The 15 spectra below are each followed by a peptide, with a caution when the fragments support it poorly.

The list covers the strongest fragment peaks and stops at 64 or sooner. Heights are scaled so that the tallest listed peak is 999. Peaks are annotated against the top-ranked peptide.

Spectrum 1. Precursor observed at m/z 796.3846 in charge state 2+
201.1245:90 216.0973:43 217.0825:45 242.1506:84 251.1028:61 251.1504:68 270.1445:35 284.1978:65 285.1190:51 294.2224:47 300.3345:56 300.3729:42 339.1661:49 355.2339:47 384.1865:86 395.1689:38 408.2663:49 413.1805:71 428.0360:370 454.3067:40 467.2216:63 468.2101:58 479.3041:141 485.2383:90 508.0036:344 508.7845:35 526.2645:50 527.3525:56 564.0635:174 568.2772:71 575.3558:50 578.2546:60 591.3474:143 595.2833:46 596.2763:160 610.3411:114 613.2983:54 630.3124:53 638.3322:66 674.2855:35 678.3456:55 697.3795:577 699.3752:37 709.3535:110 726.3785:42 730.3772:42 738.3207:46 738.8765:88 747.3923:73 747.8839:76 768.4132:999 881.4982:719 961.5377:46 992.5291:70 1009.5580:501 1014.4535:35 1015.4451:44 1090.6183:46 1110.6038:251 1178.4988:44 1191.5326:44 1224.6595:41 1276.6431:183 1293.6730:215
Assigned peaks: {"201.1245": "b2", "216.0973": "internal-NT", "242.1506": "internal-QL", "270.1445": "b3-H3PO4", "294.2224": "y2", "384.1865": "b4-H3PO4", "408.2663": "y3", "479.3041": "y4", "485.2383": "b5-H3PO4", "610.3411": "y5", "613.2983": "b6-H3PO4", "697.3795": "y6", "726.3785": "b7-H3PO4", "747.3923": "precursor-H3PO4++", "768.4132": "y7", "881.4982": "y8", "992.5291": "y9-NH3", "1009.5580": "y9", "1110.6038": "y10", "1293.6730": "y12-H3PO4"}
Peptide: SLS[Phospho]NTQLASMANLR[Label:13C(6)]
ID confidence: good, 95%
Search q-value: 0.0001
Precursor neutral mass: 1590.755 Da

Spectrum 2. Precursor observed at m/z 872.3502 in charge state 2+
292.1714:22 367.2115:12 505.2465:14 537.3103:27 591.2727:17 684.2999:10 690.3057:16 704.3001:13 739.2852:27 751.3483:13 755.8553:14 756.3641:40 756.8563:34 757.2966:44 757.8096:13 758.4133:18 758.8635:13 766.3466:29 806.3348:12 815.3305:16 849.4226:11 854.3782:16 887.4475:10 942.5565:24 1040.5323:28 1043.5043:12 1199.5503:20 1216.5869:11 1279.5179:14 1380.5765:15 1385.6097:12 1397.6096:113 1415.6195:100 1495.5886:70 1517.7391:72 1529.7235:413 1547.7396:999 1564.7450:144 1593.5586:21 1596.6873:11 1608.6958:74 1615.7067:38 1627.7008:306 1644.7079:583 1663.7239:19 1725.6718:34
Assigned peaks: {"292.1714": "b2", "367.2115": "y3", "505.2465": "b5-H3PO4", "758.4133": "y7", "887.4475": "y8", "1043.5043": "y10-H3PO4", "1279.5179": "b12-H3PO4", "1380.5765": "b13-H3PO4", "1495.5886": "b14-H3PO4", "1593.5586": "b14"}
Peptide: R[Label:13C(6)]EGSS[Phospho]SS[Phospho]EGR[Label:13C(6)]GDTDK[Label:2H(4)]
ID confidence: speculative, 25%
Close rivals: R[Label:13C(6)]EGSS[Phospho]S[Phospho]SEGR[Label:13C(6)]GDTDK[Label:2H(4)] (speculative, 25%); R[Label:13C(6)]EGS[Phospho]SSS[Phospho]EGR[Label:13C(6)]GDTDK[Label:2H(4)] (speculative, 20%); R[Label:13C(6)]EGS[Phospho]SS[Phospho]SEGR[Label:13C(6)]GDTDK[Label:2H(4)] (speculative, 20%)
Localization is not certain.
Precursor neutral mass: 1742.686 Da

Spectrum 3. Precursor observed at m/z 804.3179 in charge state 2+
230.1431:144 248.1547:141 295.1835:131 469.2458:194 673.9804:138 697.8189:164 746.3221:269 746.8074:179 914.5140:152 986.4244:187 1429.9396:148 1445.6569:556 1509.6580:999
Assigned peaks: {"230.1431": "b2-H2O", "248.1547": "b2", "295.1835": "y3", "469.2458": "y5", "697.8189": "y13-H3PO4++", "746.8074": "y13++", "986.4244": "y10-H3PO4"}
Peptide: DK[Label:2H(4)]M[Oxidation]EGS[Phospho]DFESSGGR[Label:13C(6)]
ID confidence: fair, 80%
Close rivals: DK[Label:2H(4)]M[Oxidation]EGSDFESS[Phospho]GGR[Label:13C(6)] (speculative, 5%)
Localization is not certain.
Precursor neutral mass: 1606.621 Da

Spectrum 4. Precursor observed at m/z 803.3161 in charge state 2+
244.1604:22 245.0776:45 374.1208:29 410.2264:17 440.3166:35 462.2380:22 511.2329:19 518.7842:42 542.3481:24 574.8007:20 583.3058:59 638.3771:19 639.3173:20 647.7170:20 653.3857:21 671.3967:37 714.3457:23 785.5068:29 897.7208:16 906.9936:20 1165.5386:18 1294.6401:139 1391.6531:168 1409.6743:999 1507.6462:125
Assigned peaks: {"245.0776": "b2", "374.1208": "b3", "440.3166": "y3", "511.2329": "y8-H3PO4++", "638.3771": "y5-H3PO4"}
Peptide: DEELS[Phospho]SEES[Phospho]PR[Label:13C(6)]R[Label:13C(6)]
ID confidence: tentative, 40%
Close rivals: DEELSS[Phospho]EES[Phospho]PR[Label:13C(6)]R[Label:13C(6)] (speculative, 30%)
Localization is not certain.
Precursor neutral mass: 1604.618 Da

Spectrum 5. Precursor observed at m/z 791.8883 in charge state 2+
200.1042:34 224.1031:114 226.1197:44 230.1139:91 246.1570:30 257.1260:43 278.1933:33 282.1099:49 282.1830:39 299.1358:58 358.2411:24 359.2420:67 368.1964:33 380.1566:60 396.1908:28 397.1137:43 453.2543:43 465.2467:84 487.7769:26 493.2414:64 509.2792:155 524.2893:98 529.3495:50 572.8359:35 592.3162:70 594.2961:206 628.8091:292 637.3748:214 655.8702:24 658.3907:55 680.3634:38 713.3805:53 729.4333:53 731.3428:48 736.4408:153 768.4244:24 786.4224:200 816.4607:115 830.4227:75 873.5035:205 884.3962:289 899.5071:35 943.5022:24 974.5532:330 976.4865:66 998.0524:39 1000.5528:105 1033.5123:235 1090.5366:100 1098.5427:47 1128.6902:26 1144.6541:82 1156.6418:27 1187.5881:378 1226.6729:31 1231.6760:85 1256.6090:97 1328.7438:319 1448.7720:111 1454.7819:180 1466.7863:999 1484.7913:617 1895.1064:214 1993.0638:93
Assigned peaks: {"453.2543": "y4", "487.7769": "y9++", "524.2893": "y5", "572.8359": "y11++", "637.3748": "y6", "655.8702": "y13-H2O++", "736.4408": "y7", "873.5035": "y8", "974.5532": "y9", "1144.6541": "y11", "1231.6760": "y12", "1328.7438": "y13"}
Peptide: S[Phospho]SPSGITHVIASNAR[Label:13C(6)]
ID confidence: fair, 70%
Close rivals: SS[Phospho]PSGITHVIASNAR[Label:13C(6)] (speculative, 30%)
Localization is not certain.
Precursor neutral mass: 1581.762 Da

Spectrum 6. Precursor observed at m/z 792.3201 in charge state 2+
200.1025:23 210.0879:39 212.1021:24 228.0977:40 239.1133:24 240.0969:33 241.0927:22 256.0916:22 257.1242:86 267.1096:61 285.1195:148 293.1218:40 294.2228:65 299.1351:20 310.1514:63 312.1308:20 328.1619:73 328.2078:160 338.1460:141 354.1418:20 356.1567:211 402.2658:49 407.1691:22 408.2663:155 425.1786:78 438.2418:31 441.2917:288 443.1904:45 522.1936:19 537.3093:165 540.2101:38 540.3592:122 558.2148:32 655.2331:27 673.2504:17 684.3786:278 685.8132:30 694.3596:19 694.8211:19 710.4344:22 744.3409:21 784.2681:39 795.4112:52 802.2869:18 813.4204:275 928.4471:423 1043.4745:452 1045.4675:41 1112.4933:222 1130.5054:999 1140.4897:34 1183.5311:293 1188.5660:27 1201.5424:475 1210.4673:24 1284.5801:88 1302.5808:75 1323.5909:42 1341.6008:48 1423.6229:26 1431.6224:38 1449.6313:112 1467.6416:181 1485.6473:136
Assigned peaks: {"285.1195": "b4-H3PO4", "294.2228": "y2", "356.1567": "b5-H3PO4", "408.2663": "y3", "443.1904": "b6-H3PO4", "537.3093": "y4", "558.2148": "b7-H3PO4", "684.3786": "y5", "795.4112": "y6-H2O", "802.2869": "b9-H3PO4", "813.4204": "y6", "928.4471": "y7", "1043.4745": "y8", "1112.4933": "y9-H2O", "1130.5054": "y9", "1183.5311": "y10-H2O", "1201.5424": "y10", "1284.5801": "y11-H2O", "1302.5808": "y11", "1341.6008": "y12-H2O"}
Peptide: GS[Phospho]GTASDDEFENLR[Label:13C(6)]
ID confidence: tentative, 60%
Close rivals: GSGT[Phospho]ASDDEFENLR[Label:13C(6)] (speculative, 35%)
Localization is not certain.
Precursor neutral mass: 1582.626 Da

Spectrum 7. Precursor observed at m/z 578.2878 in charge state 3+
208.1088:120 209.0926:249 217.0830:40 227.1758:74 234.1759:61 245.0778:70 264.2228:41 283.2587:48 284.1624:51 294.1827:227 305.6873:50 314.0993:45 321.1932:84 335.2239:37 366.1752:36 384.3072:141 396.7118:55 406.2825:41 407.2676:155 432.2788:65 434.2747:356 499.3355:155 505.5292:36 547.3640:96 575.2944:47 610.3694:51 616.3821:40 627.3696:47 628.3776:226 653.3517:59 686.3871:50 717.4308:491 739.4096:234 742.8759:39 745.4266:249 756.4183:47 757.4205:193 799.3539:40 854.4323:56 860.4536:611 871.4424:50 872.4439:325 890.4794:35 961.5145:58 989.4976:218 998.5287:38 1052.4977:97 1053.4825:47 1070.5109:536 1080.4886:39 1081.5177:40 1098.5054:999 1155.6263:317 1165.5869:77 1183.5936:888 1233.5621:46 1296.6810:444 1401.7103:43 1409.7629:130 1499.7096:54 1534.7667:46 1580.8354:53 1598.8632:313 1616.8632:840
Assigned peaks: -
Peptide: no confident match
Precursor neutral mass: 1731.842 Da

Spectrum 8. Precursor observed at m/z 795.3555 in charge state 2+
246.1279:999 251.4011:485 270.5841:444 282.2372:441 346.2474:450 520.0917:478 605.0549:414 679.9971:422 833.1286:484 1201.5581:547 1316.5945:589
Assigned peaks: -
Peptide: not identified
Precursor neutral mass: 1588.696 Da

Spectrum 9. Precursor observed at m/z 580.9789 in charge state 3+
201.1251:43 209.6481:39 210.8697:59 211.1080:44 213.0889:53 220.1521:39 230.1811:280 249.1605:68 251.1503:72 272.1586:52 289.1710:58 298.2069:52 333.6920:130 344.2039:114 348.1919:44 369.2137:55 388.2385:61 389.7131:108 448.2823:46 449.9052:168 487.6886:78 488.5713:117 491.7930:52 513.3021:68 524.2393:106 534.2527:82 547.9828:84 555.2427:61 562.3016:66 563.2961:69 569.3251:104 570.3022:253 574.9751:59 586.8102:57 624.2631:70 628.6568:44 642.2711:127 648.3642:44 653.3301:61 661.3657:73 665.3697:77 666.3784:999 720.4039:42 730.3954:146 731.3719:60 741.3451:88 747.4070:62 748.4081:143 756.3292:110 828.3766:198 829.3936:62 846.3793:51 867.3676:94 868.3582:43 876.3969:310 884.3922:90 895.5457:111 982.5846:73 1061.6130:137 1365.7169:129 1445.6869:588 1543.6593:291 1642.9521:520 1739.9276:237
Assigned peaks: {"220.1521": "b2", "289.1710": "b3-H3PO4", "298.2069": "y2", "333.6920": "y6++", "388.2385": "b4-H3PO4", "448.2823": "y8++", "491.7930": "y9++", "555.2427": "b5-H2O", "562.3016": "b6-H3PO4", "569.3251": "y5", "574.9751": "precursor-H2O+++", "586.8102": "b11++", "642.2711": "b6-H2O", "648.3642": "y6-H2O", "661.3657": "b7-H3PO4", "666.3784": "y6", "741.3451": "b7-H2O", "748.4081": "b8-H3PO4", "828.3766": "b8-H2O", "846.3793": "b8", "895.5457": "y8", "982.5846": "y9"}
Peptide: R[Label:13C(6)]GS[Phospho]VSSVSPK[Label:2H(4)]PPSSFK[Label:2H(4)]
ID confidence: good, 95%
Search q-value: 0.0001
Precursor neutral mass: 1739.915 Da

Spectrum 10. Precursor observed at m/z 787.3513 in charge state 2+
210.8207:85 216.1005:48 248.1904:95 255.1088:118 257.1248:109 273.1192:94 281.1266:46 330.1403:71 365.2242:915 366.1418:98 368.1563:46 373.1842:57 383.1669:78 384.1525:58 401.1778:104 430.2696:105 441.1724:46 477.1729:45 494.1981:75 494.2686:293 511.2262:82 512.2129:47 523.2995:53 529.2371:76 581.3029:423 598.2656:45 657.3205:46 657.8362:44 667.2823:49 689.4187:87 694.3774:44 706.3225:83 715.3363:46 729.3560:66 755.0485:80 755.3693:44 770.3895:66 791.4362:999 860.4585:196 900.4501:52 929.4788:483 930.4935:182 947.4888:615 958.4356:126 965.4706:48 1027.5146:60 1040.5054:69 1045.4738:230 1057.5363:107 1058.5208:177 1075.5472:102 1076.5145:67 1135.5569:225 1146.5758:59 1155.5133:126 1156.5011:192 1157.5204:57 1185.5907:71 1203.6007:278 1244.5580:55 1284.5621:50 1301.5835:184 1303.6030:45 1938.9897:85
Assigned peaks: {"255.1088": "b3-H2O", "257.1248": "internal-QGA", "273.1192": "b3", "330.1403": "b4", "365.2242": "y3", "373.1842": "a5", "383.1669": "b5-H2O", "384.1525": "b5-NH3", "401.1778": "b5", "494.2686": "y4", "511.2262": "b6-H2O", "512.2129": "b6-NH3", "529.2371": "b6", "581.3029": "y5", "598.2656": "b7-H2O", "694.3774": "y6", "706.3225": "y13-H2O++", "791.4362": "y7", "860.4585": "y8-H3PO4", "947.4888": "y9-H3PO4", "958.4356": "y8", "1045.4738": "y9", "1075.5472": "y10-H3PO4", "1146.5758": "y11-H3PO4", "1155.5133": "y10-H2O", "1156.5011": "y10-NH3", "1203.6007": "y12-H3PO4", "1244.5580": "y11", "1284.5621": "y12-NH3", "1301.5835": "y12"}
Peptide: GSQGAQSS[Phospho]PLSEPSR[Label:13C(6)]
ID confidence: firm, 99%
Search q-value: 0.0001
Precursor neutral mass: 1572.688 Da

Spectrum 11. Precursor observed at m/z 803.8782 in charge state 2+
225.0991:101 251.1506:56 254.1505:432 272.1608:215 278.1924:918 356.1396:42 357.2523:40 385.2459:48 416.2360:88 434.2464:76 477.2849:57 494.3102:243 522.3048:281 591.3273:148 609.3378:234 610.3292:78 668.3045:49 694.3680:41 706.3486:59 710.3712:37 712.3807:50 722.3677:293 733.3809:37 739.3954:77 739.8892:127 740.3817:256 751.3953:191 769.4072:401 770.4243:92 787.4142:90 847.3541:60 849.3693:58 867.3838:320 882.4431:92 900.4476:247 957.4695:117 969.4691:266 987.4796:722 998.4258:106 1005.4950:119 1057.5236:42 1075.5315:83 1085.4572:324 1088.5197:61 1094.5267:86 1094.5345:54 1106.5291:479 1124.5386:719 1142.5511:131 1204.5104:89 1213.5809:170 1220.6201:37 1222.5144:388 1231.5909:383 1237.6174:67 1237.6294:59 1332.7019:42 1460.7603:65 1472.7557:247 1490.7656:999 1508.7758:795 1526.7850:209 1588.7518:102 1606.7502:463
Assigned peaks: {"225.0991": "internal-HS", "251.1506": "internal-LH", "254.1505": "b3-H2O", "272.1608": "b3", "278.1924": "y2", "356.1396": "internal-HSM", "357.2523": "a4", "385.2459": "b4", "434.2464": "y4-H3PO4", "494.3102": "a5", "522.3048": "b5", "591.3273": "b6-H2O", "609.3378": "b6", "668.3045": "y11++", "712.3807": "a7", "722.3677": "b7-H2O", "740.3817": "b7", "769.4072": "y7-H3PO4", "849.3693": "y7-H2O", "867.3838": "y7", "900.4476": "y8-H3PO4", "987.4796": "y9-H3PO4", "998.4258": "y8", "1057.5236": "b10-H2O", "1075.5315": "b10", "1085.4572": "y9", "1124.5386": "y10-H3PO4", "1204.5104": "y10-H2O", "1222.5144": "y10", "1231.5909": "b12-H3PO4", "1237.6174": "y11-H3PO4", "1606.7502": "precursor"}
Peptide: ASLLHSMPTHSS[Phospho]PR[Label:13C(6)]
ID confidence: good, 95%
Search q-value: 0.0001
Precursor neutral mass: 1605.742 Da

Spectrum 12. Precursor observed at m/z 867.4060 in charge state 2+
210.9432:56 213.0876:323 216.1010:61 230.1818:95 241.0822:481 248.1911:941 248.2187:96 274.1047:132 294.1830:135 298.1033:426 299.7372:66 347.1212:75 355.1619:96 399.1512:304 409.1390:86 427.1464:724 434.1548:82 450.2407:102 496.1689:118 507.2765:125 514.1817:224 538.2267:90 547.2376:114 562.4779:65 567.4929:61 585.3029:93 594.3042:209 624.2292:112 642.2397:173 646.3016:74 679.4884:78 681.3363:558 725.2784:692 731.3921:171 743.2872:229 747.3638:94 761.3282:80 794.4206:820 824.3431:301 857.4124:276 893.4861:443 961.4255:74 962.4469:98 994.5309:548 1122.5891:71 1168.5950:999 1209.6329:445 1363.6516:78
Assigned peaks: -
Peptide: unknown
Precursor neutral mass: 1732.797 Da

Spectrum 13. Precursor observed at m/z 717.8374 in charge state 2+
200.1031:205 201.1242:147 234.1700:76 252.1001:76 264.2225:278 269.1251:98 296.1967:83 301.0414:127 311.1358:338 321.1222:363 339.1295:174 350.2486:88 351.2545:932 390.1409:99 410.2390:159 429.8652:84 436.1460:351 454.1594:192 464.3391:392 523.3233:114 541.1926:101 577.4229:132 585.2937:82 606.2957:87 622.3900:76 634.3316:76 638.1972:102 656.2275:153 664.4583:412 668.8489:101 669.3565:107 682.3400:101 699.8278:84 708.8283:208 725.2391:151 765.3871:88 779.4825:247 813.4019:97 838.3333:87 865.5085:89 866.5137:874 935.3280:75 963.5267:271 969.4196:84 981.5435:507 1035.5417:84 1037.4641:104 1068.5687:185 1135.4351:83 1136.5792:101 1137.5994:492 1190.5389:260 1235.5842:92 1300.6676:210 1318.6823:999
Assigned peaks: {"200.1031": "b2", "201.1242": "internal-SI", "264.2225": "y2", "269.1251": "b3-H3PO4", "351.2545": "y3", "464.3391": "y4", "577.4229": "y5", "664.4583": "y6", "668.8489": "precursor-H3PO4++", "669.3565": "precursor-H3PO4++ 13C", "708.8283": "precursor-H2O++", "779.4825": "y7", "866.5137": "y8", "963.5267": "y9-H2O", "981.5435": "y9", "1068.5687": "y10", "1137.5994": "y11-H3PO4"}
Peptide: QAS[Phospho]SDSDSILSLK[Label:2H(4)]
ID confidence: good, 95%
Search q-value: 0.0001
Precursor neutral mass: 1433.660 Da

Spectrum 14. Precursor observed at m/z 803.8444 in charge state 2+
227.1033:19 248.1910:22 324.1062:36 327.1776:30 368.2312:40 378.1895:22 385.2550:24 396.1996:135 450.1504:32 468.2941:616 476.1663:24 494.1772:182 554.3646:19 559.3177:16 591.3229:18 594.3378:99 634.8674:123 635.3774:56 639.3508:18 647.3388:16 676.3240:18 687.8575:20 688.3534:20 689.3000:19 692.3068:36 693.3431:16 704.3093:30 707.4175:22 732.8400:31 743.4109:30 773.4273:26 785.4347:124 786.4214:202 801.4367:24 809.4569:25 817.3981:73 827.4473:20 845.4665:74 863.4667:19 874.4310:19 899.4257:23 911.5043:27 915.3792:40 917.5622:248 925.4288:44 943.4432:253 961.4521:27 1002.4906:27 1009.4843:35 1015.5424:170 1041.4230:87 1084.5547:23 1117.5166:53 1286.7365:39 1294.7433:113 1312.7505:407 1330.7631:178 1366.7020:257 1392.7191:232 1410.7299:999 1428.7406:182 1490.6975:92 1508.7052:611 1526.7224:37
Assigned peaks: {"324.1062": "b2", "327.1776": "b3-H3PO4", "468.2941": "y4", "494.1772": "b4-H3PO4", "594.3378": "y6-H3PO4", "692.3068": "y6", "704.3093": "b6-H3PO4", "707.4175": "y7-H3PO4", "817.3981": "b7-H3PO4", "874.4310": "b8-H3PO4", "915.3792": "b7", "917.5622": "y9-H3PO4", "1015.5424": "y9", "1041.4230": "b9-H3PO4", "1084.5547": "y10-H3PO4"}
Peptide: RS[Phospho]TS[Phospho]PIIGS[Phospho]PPVR
ID confidence: good, 90%
Close rivals: RST[Phospho]S[Phospho]PIIGS[Phospho]PPVR (speculative, 10%)
Localization is not certain.
Precursor neutral mass: 1605.674 Da

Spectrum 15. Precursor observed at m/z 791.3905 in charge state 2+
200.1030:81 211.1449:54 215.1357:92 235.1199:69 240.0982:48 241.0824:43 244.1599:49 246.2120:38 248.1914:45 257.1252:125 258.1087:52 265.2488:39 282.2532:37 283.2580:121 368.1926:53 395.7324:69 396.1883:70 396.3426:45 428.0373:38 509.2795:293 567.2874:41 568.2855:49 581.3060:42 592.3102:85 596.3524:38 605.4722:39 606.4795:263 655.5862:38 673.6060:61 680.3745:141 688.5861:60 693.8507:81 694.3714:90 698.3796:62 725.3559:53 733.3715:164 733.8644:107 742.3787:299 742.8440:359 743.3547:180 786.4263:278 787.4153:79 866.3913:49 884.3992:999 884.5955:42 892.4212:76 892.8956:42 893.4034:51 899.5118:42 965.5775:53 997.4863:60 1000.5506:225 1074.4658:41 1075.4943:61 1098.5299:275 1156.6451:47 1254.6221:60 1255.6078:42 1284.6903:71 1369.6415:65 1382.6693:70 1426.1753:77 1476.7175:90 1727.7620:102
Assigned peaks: {"200.1030": "b2", "211.1449": "internal-LP", "240.0982": "b3-NH3", "257.1252": "b3", "509.2795": "y5", "567.2874": "b7-H2O", "592.3102": "y6-H3PO4", "680.3745": "b8-H2O", "698.3796": "b8", "786.4263": "y8-H3PO4", "866.3913": "y8-H2O", "884.3992": "y8", "899.5118": "y9-H3PO4", "997.4863": "y9", "1000.5506": "y10-H3PO4", "1098.5299": "y10", "1156.6451": "y12-H3PO4", "1254.6221": "y12", "1284.6903": "y14-H3PO4", "1382.6693": "y14"}
Peptide: AQGAGVTLPPT[Phospho]PSGSR[Label:13C(6)]
ID confidence: firm, 98%
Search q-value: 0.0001
Precursor neutral mass: 1580.766 Da

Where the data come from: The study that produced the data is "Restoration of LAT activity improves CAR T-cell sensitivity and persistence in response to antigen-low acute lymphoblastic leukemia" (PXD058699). Derived from Homo sapiens. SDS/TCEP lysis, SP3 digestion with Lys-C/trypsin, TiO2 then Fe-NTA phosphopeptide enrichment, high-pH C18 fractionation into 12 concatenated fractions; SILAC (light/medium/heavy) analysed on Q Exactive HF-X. Protease for the digest: trypsin. Measured on Q Exactive HF-X. Where isotope peaks gave a fragment's charge, it was converted to its singly charged m/z.